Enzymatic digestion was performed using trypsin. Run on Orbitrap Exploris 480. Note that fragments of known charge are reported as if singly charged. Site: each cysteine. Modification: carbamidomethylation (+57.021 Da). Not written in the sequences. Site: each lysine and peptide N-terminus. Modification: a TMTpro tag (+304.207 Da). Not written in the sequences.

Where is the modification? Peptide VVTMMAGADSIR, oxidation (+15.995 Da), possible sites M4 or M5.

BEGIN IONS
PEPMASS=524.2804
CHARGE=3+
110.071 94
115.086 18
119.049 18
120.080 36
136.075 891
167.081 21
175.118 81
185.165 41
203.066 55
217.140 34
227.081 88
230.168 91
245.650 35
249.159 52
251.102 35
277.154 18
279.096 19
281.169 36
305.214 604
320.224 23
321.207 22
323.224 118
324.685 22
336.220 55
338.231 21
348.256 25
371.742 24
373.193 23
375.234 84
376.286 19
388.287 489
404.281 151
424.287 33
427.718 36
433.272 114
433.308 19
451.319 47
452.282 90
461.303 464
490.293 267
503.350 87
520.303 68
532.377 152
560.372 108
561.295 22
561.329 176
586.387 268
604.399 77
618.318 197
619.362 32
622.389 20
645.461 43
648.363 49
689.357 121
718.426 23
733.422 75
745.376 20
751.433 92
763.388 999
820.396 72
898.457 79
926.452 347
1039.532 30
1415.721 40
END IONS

M4 carries the modification: VVTM[Oxidation]MAGADSIR. The ions b(4) at 751.433 and y(8) at 820.396 fit M4 and not M5.

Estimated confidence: very high
Annotated peaks: tag ion at 305.214 | b(3)-H2O at 586.387 | y(6) at 618.318 | b(1) at 404.281 | y(7) at 689.357 | b(4) at 751.433 | b(2) at 503.350 | y(3) at 375.234 | y(1) at 175.118 | b(3) at 604.399 | b(4)-H2O at 733.422 | y(8) at 820.396 | y(5) at 561.295 | a(1) at 376.286